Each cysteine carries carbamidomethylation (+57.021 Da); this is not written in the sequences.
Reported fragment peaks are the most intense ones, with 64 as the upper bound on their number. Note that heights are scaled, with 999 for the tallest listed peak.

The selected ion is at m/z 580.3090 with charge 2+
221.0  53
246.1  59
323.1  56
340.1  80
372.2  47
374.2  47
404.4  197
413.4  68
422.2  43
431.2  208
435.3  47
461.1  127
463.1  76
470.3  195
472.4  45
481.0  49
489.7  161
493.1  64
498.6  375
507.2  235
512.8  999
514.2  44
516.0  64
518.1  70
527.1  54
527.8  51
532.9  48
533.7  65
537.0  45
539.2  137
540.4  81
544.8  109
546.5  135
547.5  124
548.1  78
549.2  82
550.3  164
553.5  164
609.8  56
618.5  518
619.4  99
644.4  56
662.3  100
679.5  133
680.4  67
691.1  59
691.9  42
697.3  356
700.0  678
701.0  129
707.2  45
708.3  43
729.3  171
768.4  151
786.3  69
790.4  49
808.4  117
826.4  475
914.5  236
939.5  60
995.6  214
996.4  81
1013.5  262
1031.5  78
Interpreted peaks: 221.0 = b2, 246.1 = y2, 374.2 = y3, 413.4 = y4-H2O, 431.2 = y4, 435.3 = a4, 463.1 = b4, 470.3 = y8 2+, 489.7 = y9-H2O 2+, 498.6 = y9 2+, 550.3 = y5-H2O, 697.3 = y6, 729.3 = b6, 768.4 = b7-H2O, 786.3 = b7, 808.4 = y7-H2O, 826.4 = y7, 914.5 = b8, 939.5 = y8, 1013.5 = b9
Candidates:
* YGIEEHGKVK | 99%
Mods: none | Bonds covered: 8 of 9

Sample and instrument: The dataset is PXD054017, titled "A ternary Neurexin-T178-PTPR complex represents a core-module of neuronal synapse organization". Organisms in this study: Mus musculus and Rattus norvegicus. Sample conditions: material: brain membrane fraction; treatment: affinity purification with anti-GBRG2; method: Orbitrap Elite, CID top10. Digest: trypsin. Fragmentation method: CID. Expect fragment mass errors of up to 0.5 m/z.